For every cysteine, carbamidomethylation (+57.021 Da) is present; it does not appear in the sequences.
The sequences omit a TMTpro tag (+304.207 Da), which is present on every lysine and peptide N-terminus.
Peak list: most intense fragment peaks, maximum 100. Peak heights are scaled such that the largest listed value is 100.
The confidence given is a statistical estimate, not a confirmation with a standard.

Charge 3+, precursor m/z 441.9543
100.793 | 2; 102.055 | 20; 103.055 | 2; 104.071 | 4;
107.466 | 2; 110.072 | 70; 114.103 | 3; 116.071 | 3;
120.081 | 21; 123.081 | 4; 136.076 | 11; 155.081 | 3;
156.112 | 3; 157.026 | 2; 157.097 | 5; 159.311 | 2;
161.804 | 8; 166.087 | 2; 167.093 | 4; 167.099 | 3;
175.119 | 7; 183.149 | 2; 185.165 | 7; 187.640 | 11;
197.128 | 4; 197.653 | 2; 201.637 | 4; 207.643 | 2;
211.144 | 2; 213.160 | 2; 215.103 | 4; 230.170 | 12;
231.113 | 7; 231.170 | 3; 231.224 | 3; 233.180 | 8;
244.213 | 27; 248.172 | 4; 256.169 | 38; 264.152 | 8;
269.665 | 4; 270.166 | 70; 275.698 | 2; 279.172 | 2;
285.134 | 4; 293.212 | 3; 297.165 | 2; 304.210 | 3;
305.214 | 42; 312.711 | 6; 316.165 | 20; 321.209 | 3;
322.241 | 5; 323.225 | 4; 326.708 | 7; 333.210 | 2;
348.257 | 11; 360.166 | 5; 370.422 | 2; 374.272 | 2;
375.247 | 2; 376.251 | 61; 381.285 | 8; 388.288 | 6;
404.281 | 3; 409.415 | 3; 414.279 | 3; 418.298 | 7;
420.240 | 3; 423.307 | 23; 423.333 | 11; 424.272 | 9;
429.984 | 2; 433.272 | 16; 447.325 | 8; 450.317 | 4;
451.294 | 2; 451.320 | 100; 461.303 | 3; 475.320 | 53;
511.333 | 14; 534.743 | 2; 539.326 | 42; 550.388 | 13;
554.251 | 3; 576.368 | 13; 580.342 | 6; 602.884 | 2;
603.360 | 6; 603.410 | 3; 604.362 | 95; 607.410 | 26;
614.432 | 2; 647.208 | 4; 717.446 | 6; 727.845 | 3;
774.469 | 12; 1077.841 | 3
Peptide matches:
1. AVEIGVK [0.90]
Formula: C48[13C]14H108N10[15N]4O16
Calculated mass: 1322.8419 Da
Measured neutral mass: 1322.841 Da
Peak assignments: immonium E at 102.055; y2++ at 275.698; y3++ at 304.210; whole tag at 305.214; a1 at 348.257; b1 at 376.251; a2 at 447.325; y1 at 451.320; b2 at 475.320; y2 at 550.388; a3 at 576.368; b3 at 604.362; y3 at 607.410; b4 at 717.446; b5 at 774.469

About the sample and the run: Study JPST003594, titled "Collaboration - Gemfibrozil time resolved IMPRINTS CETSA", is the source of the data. Sample source (organism): Homo sapiens. PC3 cells treated with gemfibrozil or DMSO, heat-challenged at several temperatures, soluble proteins digested, TMT16 labelled and pooled per temperature, fractionated offline, analysed on a Q Exactive. Conditions of this sample: strain: PC3; fraction: 12. Digested with trypsin. The peptide ions were fragmented by HCD; the mass spectrometer was Q Exactive.